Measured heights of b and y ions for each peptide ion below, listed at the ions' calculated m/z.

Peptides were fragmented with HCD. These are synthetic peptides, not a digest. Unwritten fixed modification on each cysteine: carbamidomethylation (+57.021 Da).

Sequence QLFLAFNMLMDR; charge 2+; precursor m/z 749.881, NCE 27
[175.12,14] (y1)
[242.15,39] (b2)
[290.15,7] (y2)
[389.22,41] (b3)
[421.19,13] (y3)
[463.71,3] (y7(2+))
[502.30,4] (b4)
[534.27,12] (y4)
[555.78,3] (y9(2+))
[573.34,6] (b5)
[629.31,6] (y10(2+))
[665.31,10] (y5)
[779.35,41] (y6)
[926.42,85] (y7)
[997.46,100] (y8)
[1110.54,44] (y9)
[1257.61,83] (y10)
[1370.70,3] (y11)

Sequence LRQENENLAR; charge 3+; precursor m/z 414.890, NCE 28
[175.12,47] (y1)
[180.12,6] (y3(2+))
[199.63,3] (b3(2+))
[246.16,92] (y2)
[264.15,6] (b4(2+))
[270.19,20] (b2)
[321.17,15] (b5(2+))
[359.24,80] (y3)
[385.69,18] (b6(2+))
[398.25,19] (b3)
[442.71,2] (b7(2+))
[473.28,100] (y4)
[527.29,45] (b4)
[565.29,9] (y9(2+))
[602.33,28] (y5)
[641.34,55] (b5)
[716.37,8] (y6)
[770.38,26] (b6)
[884.42,15] (b7)

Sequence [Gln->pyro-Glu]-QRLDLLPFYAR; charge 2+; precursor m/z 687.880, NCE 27
[175.12,35] (y1)
[246.16,4] (y2)
[268.14,41] (b2)
[327.17,2] (y5(2+))
[381.22,6] (b3)
[409.22,4] (y3)
[410.24,4] (b7(2+))
[483.77,2] (b8(2+))
[496.25,100] (b4)
[556.29,2] (y4)
[565.31,3] (b9(2+))
[609.34,13] (b5)
[653.34,67] (y5)
[722.42,39] (b6)
[766.42,19] (y6)
[879.51,66] (y7)
[966.54,11] (b8)
[994.54,7] (y8)
[1107.62,20] (y9)
[1129.60,8] (b9)
[1200.64,14] (b10)

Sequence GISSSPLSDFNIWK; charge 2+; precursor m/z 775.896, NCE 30
[147.11,31] (y1)
[171.11,45] (b2)
[258.14,27] (b3)
[333.19,38] (y2)
[560.30,45] (y9(2+))
[647.33,5] (y11(2+))
[707.39,17] (y5)
[822.41,17] (y6)
[909.45,47] (y7)
[1022.53,20] (y8)
[1119.58,100] (y9)
[1206.62,15] (y10)
[1293.65,7] (y11)
[1380.68,14] (y12)

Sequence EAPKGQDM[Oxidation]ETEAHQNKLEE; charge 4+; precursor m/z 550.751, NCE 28
[148.06,13] (y1)
[201.09,10] (b2)
[277.10,5] (y2)
[380.70,2] (y6(2+))
[390.19,3] (y3)
[400.19,1] (y10(3+))
[449.22,7] (y7(2+))
[484.74,34] (y8(2+))
[492.22,18] (y12(3+))
[518.28,3] (y4)
[549.26,14] (y9(2+))
[592.26,3] (y15(3+))
[599.79,50] (y10(2+))
[632.33,6] (y5)
[634.95,17] (y16(3+))
[664.31,45] (y11(2+))
[667.31,100] (y17(3+))
[690.98,3] (y18(3+))
[737.83,9] (y12(2+))
[760.38,6] (y6)
[795.34,6] (y13(2+))
[887.88,8] (y15(2+))
[897.44,4] (y7)
[968.48,2] (y8)

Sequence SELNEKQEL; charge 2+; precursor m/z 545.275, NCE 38
[132.10,32] (y1)
[217.08,100] (b2)
[330.17,7] (b3)
[389.20,6] (y3)
[444.21,4] (b4)
[517.30,18] (y4)
[573.25,5] (b5)
[646.34,8] (y5)
[760.38,12] (y6)
[829.41,9] (b7)
[873.47,8] (y7)
[958.45,4] (b8)

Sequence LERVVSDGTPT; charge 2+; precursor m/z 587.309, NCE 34
[217.12,100] (y2)
[243.13,1] (b2)
[399.24,3] (b3)
[498.30,2] (b4)
[597.37,4] (b5)
[684.40,2] (b6)
[799.43,16] (b7)
[856.45,9] (b8)
[957.50,36] (b9)

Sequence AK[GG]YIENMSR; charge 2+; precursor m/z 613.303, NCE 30
[175.12,3] (y1)
[262.15,4] (y2)
[314.18,15] (b2)
[393.19,3] (y3)
[477.25,10] (b3)
[507.23,11] (y4)
[577.78,11] (y8(2+))
[590.33,2] (b4)
[636.28,25] (y5)
[719.37,1] (b5)
[749.36,35] (y6)
[912.42,100] (y7)

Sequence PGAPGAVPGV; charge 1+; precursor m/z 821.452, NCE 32
[155.08,5] (b2)
[226.12,33] (b3)
[272.16,22] (y3)
[323.17,6] (b4)
[371.23,6] (y4)
[380.19,10] (b5)
[451.23,75] (b6)
[550.30,100] (b7)
[596.34,16] (y7)
[647.35,2] (b8)
[667.38,1] (y8)
[704.37,1] (b9)

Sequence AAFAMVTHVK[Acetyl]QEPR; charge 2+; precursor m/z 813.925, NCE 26
[175.12,5] (y1)
[272.17,62] (y2)
[290.15,20] (b3)
[361.19,32] (b4)
[401.21,7] (y3)
[492.23,28] (b5)
[518.78,15] (y8(2+))
[529.27,19] (y4)
[568.31,17] (y9(2+))
[591.30,22] (b6)
[633.83,28] (y10(2+))
[669.35,24] (y11(2+))
[699.38,37] (y5)
[742.89,43] (y12(2+))
[778.41,6] (y13(2+))
[798.45,27] (y6)
[829.40,13] (b8)
[928.47,19] (b9)
[935.51,57] (y7)
[1036.55,100] (y8)
[1098.58,8] (b10)
[1135.62,43] (y9)
[1226.64,6] (b11)
[1266.66,22] (y10)
[1337.70,6] (y11)
[1355.68,31] (b12)

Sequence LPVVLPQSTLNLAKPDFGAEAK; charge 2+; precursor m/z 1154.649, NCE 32
[147.11,2] (y1)
[211.14,20] (b2)
[218.15,6] (y2)
[310.21,38] (b3)
[347.19,3] (y3)
[409.28,100] (b4)
[418.23,3] (y4)
[475.25,5] (y5)
[522.36,28] (b5)
[619.42,2] (b6)
[622.32,16] (y6)
[747.48,2] (b7)
[781.41,2] (y15(2+))
[834.40,48] (y8)
[893.97,32] (y17(2+))
[917.53,1] (b17(2+))
[935.56,2] (b9)
[950.51,8] (y18(2+))
[962.49,13] (y9)
[1000.05,5] (y19(2+))
[1033.53,12] (y10)
[1048.64,1] (b10)
[1098.11,3] (y21(2+))
[1146.62,8] (y11)
[1162.68,2] (b11)
[1260.66,7] (y12)
[1275.77,2] (b12)
[1346.80,1] (b13)
[1373.74,4] (y13)
[1474.79,4] (y14)
[1561.82,5] (y15)
[1689.88,2] (y16)
[1786.93,41] (y17)
[1900.02,4] (y18)
[1999.09,1] (y19)

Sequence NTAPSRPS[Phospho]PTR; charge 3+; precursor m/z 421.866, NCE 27
[175.12,8] (y1)
[216.10,33] (b2)
[287.14,4] (b3)
[319.14,2] (y5(2+))
[373.22,21] (y3)
[489.23,100] (y8(2+))
[524.75,39] (y9(2+))
[575.27,6] (y10(2+))
[637.27,4] (y5)

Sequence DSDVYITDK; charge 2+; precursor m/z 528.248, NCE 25
[147.11,3] (y1)
[203.07,29] (b2)
[262.14,7] (y2)
[318.09,50] (b3)
[363.19,23] (y3)
[369.71,2] (y6(2+))
[417.16,17] (b4)
[427.22,1] (y7(2+))
[470.73,3] (y8(2+))
[476.27,25] (y4)
[580.22,6] (b5)
[639.33,100] (y5)
[693.31,2] (b6)
[738.40,31] (y6)
[853.43,54] (y7)
[940.46,1] (y8)

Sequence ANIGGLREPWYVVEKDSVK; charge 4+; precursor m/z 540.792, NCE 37
[147.11,31] (y1)
[186.09,100] (b2)
[246.18,5] (y2)
[288.67,3] (y5(2+))
[299.17,3] (b3)
[333.21,24] (y3)
[353.19,2] (y6(2+))
[356.20,7] (y9(3+))
[402.73,16] (y7(2+))
[413.21,1] (b5)
[448.24,28] (y4)
[452.26,9] (y8(2+))
[533.79,5] (y9(2+))
[576.34,36] (y5)
[602.32,2] (y15(3+))
[621.33,8] (y16(3+))
[626.83,2] (y10(2+))
[629.32,1] (b11(2+))
[659.03,2] (y17(3+))
[675.36,3] (y11(2+))
[705.38,55] (y6)
[804.45,83] (y7)
[811.44,1] (b8)
[874.47,4] (y14(2+))
[902.98,3] (y15(2+))
[903.51,44] (y8)
[931.49,33] (y16(2+))
[1007.52,5] (b18(2+))
[1066.58,16] (y9)
[1094.57,1] (b10)
[1252.66,1] (y10)
[1349.71,1] (y11)